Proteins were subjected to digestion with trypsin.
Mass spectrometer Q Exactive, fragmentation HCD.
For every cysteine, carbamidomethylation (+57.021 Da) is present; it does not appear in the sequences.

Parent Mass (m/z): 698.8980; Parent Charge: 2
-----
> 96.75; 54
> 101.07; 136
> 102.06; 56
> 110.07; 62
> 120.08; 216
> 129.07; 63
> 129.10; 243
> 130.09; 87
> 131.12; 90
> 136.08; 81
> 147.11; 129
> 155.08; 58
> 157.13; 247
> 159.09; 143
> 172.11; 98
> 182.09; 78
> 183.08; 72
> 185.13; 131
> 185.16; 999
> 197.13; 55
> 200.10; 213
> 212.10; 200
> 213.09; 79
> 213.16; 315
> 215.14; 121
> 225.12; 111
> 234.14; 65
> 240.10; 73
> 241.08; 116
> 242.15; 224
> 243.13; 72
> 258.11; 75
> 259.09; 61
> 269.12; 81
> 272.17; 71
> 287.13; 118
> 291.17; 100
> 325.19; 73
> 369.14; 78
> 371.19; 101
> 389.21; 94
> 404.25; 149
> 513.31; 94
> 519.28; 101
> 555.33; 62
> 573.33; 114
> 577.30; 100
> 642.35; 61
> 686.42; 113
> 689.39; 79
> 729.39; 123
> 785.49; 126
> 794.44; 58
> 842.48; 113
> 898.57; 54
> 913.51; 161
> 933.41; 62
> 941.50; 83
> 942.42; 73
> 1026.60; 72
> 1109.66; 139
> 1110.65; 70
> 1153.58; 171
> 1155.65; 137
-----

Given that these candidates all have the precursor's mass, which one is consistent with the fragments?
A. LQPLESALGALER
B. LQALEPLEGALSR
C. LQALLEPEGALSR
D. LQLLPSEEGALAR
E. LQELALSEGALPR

Answer: E
The matched b and y ions number 3 for A, 4 for B, 4 for C, 3 for D and 11 for E.

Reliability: very likely, 90%
Ion assignments:
272.17 → y2
513.31 → y5
642.35 → y6
729.39 → y7
842.48 → y8
913.51 → y9
1026.60 → y10
1155.65 → y11
242.15 → b2
371.19 → b3
941.50 → b9
225.12 → b2-NH3
101.07 → imm Q
102.06 → imm E
Likely also present: QASPNIVIALAGNK (2+, m/z 698.40): y1 147.11, b2 200.10, b3 287.13, y4 389.21, y6 573.33, y7 686.42, y8 785.49, y9 898.57, y11 1109.66